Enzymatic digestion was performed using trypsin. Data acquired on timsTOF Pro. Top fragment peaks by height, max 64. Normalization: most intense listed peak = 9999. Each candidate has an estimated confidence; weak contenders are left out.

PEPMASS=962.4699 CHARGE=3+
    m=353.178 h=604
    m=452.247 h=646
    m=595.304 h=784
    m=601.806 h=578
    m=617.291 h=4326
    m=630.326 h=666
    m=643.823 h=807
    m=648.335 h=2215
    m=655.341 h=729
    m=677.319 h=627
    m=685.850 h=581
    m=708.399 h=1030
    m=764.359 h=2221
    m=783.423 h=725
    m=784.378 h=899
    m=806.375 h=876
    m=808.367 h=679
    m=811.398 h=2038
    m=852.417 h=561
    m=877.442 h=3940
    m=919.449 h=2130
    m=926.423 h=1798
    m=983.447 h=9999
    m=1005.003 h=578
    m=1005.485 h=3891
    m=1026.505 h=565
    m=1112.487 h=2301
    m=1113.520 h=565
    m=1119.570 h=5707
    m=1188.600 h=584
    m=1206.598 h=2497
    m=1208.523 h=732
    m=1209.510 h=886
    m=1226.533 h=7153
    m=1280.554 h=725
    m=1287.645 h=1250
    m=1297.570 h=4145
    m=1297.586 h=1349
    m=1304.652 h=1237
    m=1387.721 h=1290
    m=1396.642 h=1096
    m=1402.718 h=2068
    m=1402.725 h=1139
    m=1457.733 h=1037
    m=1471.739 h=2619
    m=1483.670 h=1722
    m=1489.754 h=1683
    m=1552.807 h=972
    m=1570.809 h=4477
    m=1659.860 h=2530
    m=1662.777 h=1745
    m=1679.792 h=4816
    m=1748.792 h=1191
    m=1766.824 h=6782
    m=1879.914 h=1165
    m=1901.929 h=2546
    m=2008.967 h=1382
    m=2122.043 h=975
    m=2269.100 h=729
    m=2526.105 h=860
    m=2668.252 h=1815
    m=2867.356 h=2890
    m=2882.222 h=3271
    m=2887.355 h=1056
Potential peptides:
  LSPDGFFLEISPVSVANEGDYEC[Carbamidomethyl]VIK | 0.99
Mods: carbamidomethylation on C23; Formula: C130H197N29O43S; Theoretical neutral mass: 2884.3841 Da; Error: +1.3 ppm; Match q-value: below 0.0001; Order taken from the database: L1-F6, P12-V13, E22-K26
Ions assigned: 983.447 y8+, 1226.533 y10+, 1766.824 y16+, 1119.570 b10+, 1679.792 y15+, 1570.809 b15-H2O+, 617.291 b6+, 1297.570 y11+, 877.442 b8+, 1471.739 b14-H2O+, 1659.860 b16+, 1206.598 b11+, 1112.487 y9+, 764.359 b7+, 648.335 y5+, 811.398 y6+, 2668.252 y24-NH3+, 926.423 y7+, 1662.777 y15-NH3+, 1483.670 y13+, 1489.754 b14+, 1879.914 y17+, 1402.725 b13+, 1396.642 y12+, 2122.043 y19+, 1209.510 y10-NH3+, 1208.523 y10-H2O+, 2269.100 y20+, 1280.554 y11-NH3+, 630.326 y5-H2O+, 1188.600 b11-H2O+